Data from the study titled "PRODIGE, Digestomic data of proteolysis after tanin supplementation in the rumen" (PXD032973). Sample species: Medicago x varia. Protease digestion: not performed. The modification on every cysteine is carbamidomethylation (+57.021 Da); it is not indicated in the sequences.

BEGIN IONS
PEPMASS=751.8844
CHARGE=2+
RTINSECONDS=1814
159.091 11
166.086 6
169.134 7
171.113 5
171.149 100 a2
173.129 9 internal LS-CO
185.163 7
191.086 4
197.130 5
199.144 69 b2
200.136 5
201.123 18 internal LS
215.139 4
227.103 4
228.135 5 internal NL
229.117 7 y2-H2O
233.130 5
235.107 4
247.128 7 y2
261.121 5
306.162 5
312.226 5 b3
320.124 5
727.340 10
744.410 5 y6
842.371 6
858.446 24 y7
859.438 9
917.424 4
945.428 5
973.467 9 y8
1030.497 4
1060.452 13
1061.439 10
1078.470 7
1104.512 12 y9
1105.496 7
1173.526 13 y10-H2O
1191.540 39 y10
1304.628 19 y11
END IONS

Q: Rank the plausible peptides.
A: VVLSMDNNRNLDL 99%

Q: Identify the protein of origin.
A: Keratin, type II cytoskeletal 5 (KRT5, P13647, Homo sapiens), residues 323 to 335 (other genes whose proteins hold it: 2).

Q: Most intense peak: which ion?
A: The peak at m/z 171.149 is assigned to a2, which represents the first 2 residues (VV), charge 1+, minus CO.

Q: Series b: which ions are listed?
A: b2 and b3.